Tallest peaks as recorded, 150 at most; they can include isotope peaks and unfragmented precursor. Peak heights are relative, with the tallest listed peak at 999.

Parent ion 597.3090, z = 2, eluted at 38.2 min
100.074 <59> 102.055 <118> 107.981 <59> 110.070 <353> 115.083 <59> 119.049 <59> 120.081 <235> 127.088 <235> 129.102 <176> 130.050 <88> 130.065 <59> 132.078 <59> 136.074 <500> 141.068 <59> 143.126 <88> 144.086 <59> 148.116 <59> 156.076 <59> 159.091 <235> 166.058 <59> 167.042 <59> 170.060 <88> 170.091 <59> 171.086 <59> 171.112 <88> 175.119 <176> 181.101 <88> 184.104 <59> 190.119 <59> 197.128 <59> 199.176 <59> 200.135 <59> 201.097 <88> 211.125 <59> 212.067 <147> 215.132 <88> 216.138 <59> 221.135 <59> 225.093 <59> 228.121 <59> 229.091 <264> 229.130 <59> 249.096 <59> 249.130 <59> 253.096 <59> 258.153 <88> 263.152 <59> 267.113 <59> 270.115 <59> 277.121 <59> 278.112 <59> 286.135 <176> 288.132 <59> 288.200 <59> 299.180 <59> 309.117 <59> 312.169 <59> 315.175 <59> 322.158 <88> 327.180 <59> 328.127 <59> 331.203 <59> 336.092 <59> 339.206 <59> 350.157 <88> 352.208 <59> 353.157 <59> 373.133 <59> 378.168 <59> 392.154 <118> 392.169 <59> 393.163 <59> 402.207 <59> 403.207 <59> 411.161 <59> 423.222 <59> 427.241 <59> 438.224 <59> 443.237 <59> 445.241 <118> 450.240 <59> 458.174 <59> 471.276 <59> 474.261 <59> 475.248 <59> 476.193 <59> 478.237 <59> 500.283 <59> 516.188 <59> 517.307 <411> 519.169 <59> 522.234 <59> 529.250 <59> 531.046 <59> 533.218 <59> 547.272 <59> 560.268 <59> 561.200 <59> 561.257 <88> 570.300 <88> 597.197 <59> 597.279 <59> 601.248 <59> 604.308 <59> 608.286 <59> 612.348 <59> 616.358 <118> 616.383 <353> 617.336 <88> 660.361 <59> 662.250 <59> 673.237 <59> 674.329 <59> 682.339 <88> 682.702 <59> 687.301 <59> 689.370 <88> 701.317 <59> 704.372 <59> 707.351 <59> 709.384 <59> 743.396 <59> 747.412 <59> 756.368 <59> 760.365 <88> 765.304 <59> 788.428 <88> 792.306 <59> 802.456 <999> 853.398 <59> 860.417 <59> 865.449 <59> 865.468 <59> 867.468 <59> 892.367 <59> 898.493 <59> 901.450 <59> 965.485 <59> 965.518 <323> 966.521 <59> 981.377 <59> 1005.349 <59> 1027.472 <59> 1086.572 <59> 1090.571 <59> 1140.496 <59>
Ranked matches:
1. NNYWVSVGVR, probability 99%
Calculated monoisotopic mass: 1192.5989 Da
Precursor mass error: +3.8 ppm
Bonds covered: 6 of 9
Order taken from the database: S6-V7, G8-V9
Fragment assignments: 175.12 [y1], 331.20 [y3], 517.31 [y5], 616.38 [y6], 802.46 [y7], 965.52 [y8], 229.09 [b2], 392.15 [b3], 500.28 [y5-NH3], 474.26 [y8-H2O++], 212.07 [b2-NH3], 561.20 [b4-NH3], 201.10 [a2], 136.07 [Imm-Y], 159.09 [Imm-W], 966.52 [y8 13C]

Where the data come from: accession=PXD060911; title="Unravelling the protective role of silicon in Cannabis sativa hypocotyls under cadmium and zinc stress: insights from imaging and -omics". Sampled organism(s): Cannabis sativa. Experimental condition: material: hypocotyl; treatment: control. Enzyme used for proteolysis: trypsin. Mass spectrometer TripleTOF 6600, fragmentation CID.